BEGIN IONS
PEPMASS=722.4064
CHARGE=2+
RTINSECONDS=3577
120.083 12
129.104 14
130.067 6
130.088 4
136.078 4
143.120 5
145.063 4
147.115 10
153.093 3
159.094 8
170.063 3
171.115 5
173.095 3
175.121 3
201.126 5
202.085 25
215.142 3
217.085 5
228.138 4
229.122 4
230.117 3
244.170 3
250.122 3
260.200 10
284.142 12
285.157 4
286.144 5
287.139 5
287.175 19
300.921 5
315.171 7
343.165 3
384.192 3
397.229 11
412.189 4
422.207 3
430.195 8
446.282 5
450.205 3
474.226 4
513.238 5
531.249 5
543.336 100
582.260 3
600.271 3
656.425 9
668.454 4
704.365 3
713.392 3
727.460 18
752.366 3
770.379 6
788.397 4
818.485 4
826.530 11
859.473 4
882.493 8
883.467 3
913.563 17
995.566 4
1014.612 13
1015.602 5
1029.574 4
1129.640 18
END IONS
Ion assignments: y1 +K (147.115), y2 +L (260.200), y3 +W (446.282), y4 +P (543.336), y5 +I (656.425), y6 +A (727.460), y7 +V (826.530), y8 +S (913.563), y9 +T (1014.612), y10 +D (1129.640), b2 +SG (145.063), b3 +G (202.085), b4 +L (315.171), b5 +D (430.195), b6 +T (531.249), b9 +SVA (788.397), y1-H2O (129.104), y1-NH3 (130.088), b5-H2O (412.189), b6-H2O (513.238), b7-H2O (600.271), b9-H2O (770.379), b10-H2O (883.467), a4 (287.175), internal-GL-CO (143.120), internal-GL (171.115), internal-LD-CO (201.126), internal-DT (217.085), internal-GGL (228.138), internal-LD (229.122), internal-PW (284.142), internal-GLD (286.144), internal-GGLD (343.165), internal-IPW (397.229), immonium W (159.094)
Likeliest peptide: SGGLDTSVAIPWLK
Confidence: 99%
Mods: none
Formula: C66H106N16O20
Theoretical neutral mass: 1442.7769 Da
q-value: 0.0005
Precursor neutral mass: 1442.798 Da
Termini: one end was not made by the enzyme

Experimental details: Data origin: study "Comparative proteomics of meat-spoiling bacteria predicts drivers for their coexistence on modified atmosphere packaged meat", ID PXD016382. Sample details: material: bacterial cells; medium: meat simulation medium; time: exponential growth phase. The sample was digested using trypsin. Fragmentation was carried out by HCD, with Q Exactive HF-X as the instrument.